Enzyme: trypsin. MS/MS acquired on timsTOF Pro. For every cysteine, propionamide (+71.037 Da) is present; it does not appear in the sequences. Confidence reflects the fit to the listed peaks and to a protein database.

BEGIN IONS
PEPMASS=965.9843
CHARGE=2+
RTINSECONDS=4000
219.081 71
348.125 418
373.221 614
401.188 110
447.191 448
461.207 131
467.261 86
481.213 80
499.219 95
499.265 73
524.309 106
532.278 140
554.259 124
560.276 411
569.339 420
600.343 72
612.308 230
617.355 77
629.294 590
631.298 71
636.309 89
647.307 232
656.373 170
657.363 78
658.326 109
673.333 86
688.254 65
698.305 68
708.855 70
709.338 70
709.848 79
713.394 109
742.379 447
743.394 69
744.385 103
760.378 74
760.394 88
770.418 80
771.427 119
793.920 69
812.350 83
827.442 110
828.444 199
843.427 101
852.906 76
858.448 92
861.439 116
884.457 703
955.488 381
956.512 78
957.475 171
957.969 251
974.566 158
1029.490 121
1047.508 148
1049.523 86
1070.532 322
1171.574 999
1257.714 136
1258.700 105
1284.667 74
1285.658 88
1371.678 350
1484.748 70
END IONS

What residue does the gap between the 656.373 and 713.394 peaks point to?
A difference of 57.021 is observed; it matches glycine (G), residue mass 57.021.

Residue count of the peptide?
Length: 20 residues.

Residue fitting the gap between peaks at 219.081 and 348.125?
The step is 129.044; glutamate (E) has residue mass 129.043 and matches it.

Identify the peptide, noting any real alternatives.
SMEVLSITDAGGGGSPVPTR
Confidence in the match: very strong

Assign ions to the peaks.
219.081 -> b2 | 348.125 -> b3 | 373.221 -> y3 | 447.191 -> b4 | 532.278 -> a5 | 560.276 -> b5 | 569.339 -> y5 | 629.294 -> b6-H2O | 647.307 -> b6 | 656.373 -> y6 | 713.394 -> y7 | 742.379 -> b7-H2O | 760.394 -> b7 | 770.418 -> y8 | 827.442 -> y9 | 843.427 -> b8-H2O | 861.439 -> b8 | 884.457 -> y10 | 955.488 -> y11 | 957.475 -> precursor-NH3^2+ | 957.969 -> precursor-NH3^2+ isotope | 1029.490 -> b10-H2O | 1047.508 -> b10 | 1070.532 -> y12 | 1171.574 -> y13 | 1284.667 -> y14 | 1371.678 -> y15 | 1484.748 -> y16

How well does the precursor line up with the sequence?
The calculated m/z equals 965.9806; accordingly, the error equals +3.9 ppm.

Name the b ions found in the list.
b2, b3, b4, b5, b6, b7, b8 and b10.